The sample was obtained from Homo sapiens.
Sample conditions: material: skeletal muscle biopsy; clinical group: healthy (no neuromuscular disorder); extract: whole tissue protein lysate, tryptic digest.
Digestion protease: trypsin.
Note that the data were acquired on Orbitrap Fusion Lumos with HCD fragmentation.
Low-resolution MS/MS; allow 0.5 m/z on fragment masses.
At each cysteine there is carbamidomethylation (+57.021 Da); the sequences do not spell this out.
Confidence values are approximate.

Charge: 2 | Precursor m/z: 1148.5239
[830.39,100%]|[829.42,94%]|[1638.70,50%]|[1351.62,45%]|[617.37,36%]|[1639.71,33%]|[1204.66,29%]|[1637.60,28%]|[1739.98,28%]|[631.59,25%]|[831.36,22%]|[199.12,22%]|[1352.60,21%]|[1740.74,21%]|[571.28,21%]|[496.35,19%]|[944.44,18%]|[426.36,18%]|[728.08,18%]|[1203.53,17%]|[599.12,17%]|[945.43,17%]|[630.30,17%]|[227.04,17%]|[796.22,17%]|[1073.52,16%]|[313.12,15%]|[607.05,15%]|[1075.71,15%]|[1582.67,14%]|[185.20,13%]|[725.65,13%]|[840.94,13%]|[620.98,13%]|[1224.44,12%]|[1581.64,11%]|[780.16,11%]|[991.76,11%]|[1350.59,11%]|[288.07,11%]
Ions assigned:
| m/z | ion |
|---|---|
| 288.07 | y2 +LR |
| 617.37 | y5 +EEA |
| 829.42 | y7 +PD |
| 944.44 | y8 +D |
| 1073.52 | y9 +Q[+0.9840] |
| 1204.66 | y10 +M |
| 1351.62 | y11 +F |
| 1581.64 | y13 +TE |
| 1638.70 | y14 +G |
| 426.36 | b4 |
| 199.12 | a2 |
| 630.30 | a6 |
| 1582.67 | y13 M+1 |
| 1639.71 | y14 M+1 |
ID: ILAQMTGTEFMQ[+0.9840]DPDEEALR [98%]
Mods: deamidation on Q12
Chemical formula: C97H154N24O36S2
Error: -2.9 ppm
Explained intensity: 44%
Bond coverage: 10 of 19
Measured neutral mass: 2295.033 Da